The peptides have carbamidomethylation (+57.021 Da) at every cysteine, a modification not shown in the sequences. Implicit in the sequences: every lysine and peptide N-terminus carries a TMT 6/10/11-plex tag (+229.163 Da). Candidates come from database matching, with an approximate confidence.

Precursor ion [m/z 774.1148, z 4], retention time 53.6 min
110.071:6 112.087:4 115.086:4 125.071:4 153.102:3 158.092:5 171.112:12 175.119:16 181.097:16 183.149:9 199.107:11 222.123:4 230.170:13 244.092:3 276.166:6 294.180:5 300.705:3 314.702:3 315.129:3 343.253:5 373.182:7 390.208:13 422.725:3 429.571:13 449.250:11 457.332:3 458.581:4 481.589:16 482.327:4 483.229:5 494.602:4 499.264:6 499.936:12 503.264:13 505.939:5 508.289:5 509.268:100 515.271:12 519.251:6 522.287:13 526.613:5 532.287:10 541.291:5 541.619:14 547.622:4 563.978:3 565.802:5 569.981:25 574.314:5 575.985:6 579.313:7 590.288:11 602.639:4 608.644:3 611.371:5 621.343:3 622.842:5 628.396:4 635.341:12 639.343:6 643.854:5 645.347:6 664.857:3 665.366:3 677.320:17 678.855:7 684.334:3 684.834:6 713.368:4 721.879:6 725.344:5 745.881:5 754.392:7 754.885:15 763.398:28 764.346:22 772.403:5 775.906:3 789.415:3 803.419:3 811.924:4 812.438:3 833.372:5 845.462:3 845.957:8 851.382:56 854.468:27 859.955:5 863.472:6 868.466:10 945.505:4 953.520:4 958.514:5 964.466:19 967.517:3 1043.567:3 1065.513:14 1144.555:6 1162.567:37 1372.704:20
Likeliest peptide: LREQGTESRSS[Phospho]T[Phospho]PLPTISSSAENTR, probability 0.60 or LREQGTESRS[Phospho]ST[Phospho]PLPTISSSAENTR, probability 0.35
Protein: Lamina-associated polypeptide 2, isoform alpha (TMPO, P42166) | Protein positions: 149-173 | Organism: Homo sapiens | Neutral mass: 3092.430 Da
Peak assignments for the leading candidate: {"175.119": "y1", "276.166": "y2", "390.208": "y3", "519.251": "y4", "590.288": "y5", "677.320": "y6", "764.346": "y7", "851.382": "y8", "964.466": "y9", "1065.513": "y10", "1162.567": "y11", "1372.704": "y13", "343.253": "b1", "628.396": "b3", "314.702": "b3²⁺", "1043.567": "b7", "522.287": "b7²⁺", "565.802": "b8²⁺", "643.854": "b9²⁺", "429.571": "b9³⁺", "458.581": "b10³⁺", "158.092": "y1-NH3", "373.182": "y3-NH3", "833.372": "y8-H2O", "1144.555": "y11-H2O", "482.327": "b2-NH3", "611.371": "b3-NH3", "449.250": "b6-NH3²⁺", "635.341": "b9-NH3²⁺", "678.855": "b10-NH3²⁺", "721.879": "b11-H3PO4²⁺", "315.129": "EQG internal", "112.087": "Imm-R-NH3", "230.170": "cleaved tag"}

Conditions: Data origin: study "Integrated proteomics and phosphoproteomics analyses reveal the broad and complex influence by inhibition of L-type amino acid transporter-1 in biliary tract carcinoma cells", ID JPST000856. Organism(s): Homo sapiens. Recorded for this sample: strain: KKU-213; material: biliary tract cancer cells; extract: IMAC phosphopeptide enrichment. Enzyme: trypsin. Acquisition instrument: Q Exactive.